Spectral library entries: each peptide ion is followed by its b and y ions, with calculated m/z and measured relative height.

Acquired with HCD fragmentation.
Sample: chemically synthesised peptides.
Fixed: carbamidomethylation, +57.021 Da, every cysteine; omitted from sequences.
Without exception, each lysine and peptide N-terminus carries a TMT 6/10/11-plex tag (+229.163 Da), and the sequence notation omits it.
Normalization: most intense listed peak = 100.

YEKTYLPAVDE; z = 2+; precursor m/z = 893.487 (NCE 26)
263.0874 3 "y2"; 362.1558 3 "y3"; 393.2336 3 "b1"; 522.2761 5 "b2"; 530.2457 59 "y5"; 572.3262 17 "b5++"
628.8682 99 "b6++"; 643.3297 8 "y6"; 677.3946 10 "b7++"; 712.9131 64 "b8++"; 762.4473 100 "b9++"; 819.9608 98 "b10++"
879.5340 2 "b3"; 980.5817 2 "b4"; 1143.6450 7 "b5"; 1256.7291 29 "b6"; 1264.6986 1 "y9"

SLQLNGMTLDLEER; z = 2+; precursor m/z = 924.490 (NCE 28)
175.1190 29 "y1"; 304.1616 51 "y2"; 317.2022 19 "b1"; 430.2863 27 "b2"; 433.2041 7 "y3"; 546.2882 100 "y4"
558.3448 38 "b3"; 661.3151 7 "y5"; 671.4290 27 "b4"; 774.3992 7 "y6"; 785.4719 21 "b5"; 842.4933 8 "b6"
875.4469 11 "y7"; 973.5338 17 "b7"; 1006.4874 6 "y8"; 1063.5088 17 "y9"; 1074.5815 9 "b8"; 1177.5518 20 "y10"
1187.6655 10 "b9"; 1290.6359 18 "y11"; 1302.6925 58 "b10"; 1418.6945 9 "y12"; 1531.7784 12 "y13"; 1544.8192 15 "b12"
1673.8617 11 "b13"

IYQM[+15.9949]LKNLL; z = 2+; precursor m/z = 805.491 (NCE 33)
343.2543 100 "b1"; 506.3176 33 "b2"; 626.3804 26 "b6++"; 634.3762 31 "b3"; 683.4019 43 "b7++"; 716.4868 19 "y4"
739.9439 54 "b8++"; 781.4116 9 "b4"; 829.5709 18 "y5"; 894.4957 4 "b5"; 976.6063 4 "y6"; 1104.6648 8 "y7"
1267.7281 18 "y8"

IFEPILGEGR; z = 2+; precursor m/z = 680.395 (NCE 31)
175.1190 18 "y1"; 232.1404 78 "y2"; 343.2543 73 "b1"; 361.1830 2 "y3"; 418.2045 9 "y4"; 490.3227 25 "b2"
531.2885 8 "y5"; 619.3653 97 "b3"; 644.3726 4 "y6"; 716.4180 7 "b4"; 741.4254 99 "y7"; 829.5021 42 "b5"
870.4680 21 "y8"; 942.5862 28 "b6"; 999.6076 14 "b7"; 1017.5364 100 "y9"; 1128.6503 49 "b8"; 1185.6716 14 "b9"

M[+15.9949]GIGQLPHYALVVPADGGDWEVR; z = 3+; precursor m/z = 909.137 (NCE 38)
175.1190 25 "y1"; 274.1874 34 "y2"; 377.2056 4 "b1"; 403.2299 3 "y3"; 434.2271 2 "b2"; 540.2971 100 "b8++"
547.3112 14 "b3"; 551.2516 2 "y10++"; 589.3093 67 "y4"; 604.3326 5 "b4"; 621.8287 59 "b9++"; 657.3473 98 "b10++"
713.8893 31 "b11++"; 732.3912 48 "b5"; 763.4236 10 "b12++"; 818.3792 69 "y7"; 845.4752 69 "b6"; 933.4061 9 "y8"
1004.4432 6 "y9"; 1079.5869 3 "b8"; 1101.4960 71 "y10"; 1200.5643 22 "y11"; 1299.6328 13 "y12"; 1412.7168 7 "y13"
1483.7540 7 "y14"; 1646.8173 3 "y15"

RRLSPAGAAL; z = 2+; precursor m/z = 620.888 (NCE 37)
132.1019 26 "y1"; 203.1390 47 "y2"; 274.1761 3 "y3"; 331.1976 3 "y4"; 386.2713 21 "b1"; 420.2743 6 "b5++"
455.7928 24 "b6++"; 484.3036 39 "b7++"; 499.2875 36 "y6"; 519.8221 89 "b8++"; 555.3407 100 "b9++"; 586.3195 11 "y7"
655.4565 6 "b3"; 742.4885 1 "b4"; 855.5047 15 "y9"; 967.5999 3 "b7"; 1038.6370 3 "b8"

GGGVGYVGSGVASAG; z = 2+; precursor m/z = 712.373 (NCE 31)
147.0764 13 "y2"; 234.1084 10 "y3"; 305.1456 7 "y4"; 401.2346 4 "b3"; 500.3030 16 "b4"; 557.3245 24 "b5"
720.3878 100 "b6"; 819.4562 64 "b7"; 876.4777 19 "b8"; 963.5097 18 "b9"; 1020.5312 71 "b10"; 1119.5996 22 "b11"
1190.6367 11 "b12"

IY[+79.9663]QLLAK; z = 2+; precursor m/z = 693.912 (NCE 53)
343.2543 100 "b1"; 376.2757 53 "y1"; 447.3128 34 "y2"; 560.3969 15 "y3"; 586.2839 36 "b2"; 673.4810 5 "y4"
714.3425 37 "b3"; 827.4266 8 "b4"; 940.5106 3 "b5"